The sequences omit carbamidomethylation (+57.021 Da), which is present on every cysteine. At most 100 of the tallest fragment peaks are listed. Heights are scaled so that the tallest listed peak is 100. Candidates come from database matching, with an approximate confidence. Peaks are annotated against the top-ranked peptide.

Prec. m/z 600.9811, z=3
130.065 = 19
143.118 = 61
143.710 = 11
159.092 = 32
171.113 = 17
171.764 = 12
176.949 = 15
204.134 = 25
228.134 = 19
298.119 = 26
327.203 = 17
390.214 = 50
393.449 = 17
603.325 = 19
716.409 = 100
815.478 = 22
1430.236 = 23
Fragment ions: 143.118 = a2 | 159.092 = imm W | 171.113 = b2 | 204.134 = y2 | 228.134 = int LN | 327.203 = int VLN | 390.214 = y3 | 603.325 = y5 | 716.409 = y6 | 815.478 = y7
Likeliest peptide: GLSDGEWQLVLNVWGK
Assignment confidence: fairly confident
Next best: -
Mods: none | Share of listed intensity explained: 75% | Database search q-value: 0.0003 | Measured neutral mass: 1799.921 Da | Stretches of unproven order: G1-L2, S3-L9, N12-V13, G15-K16

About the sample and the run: The sample was prepared from Mus musculus. The enzyme used for digestion was trypsin. The spectra were recorded on Q Exactive.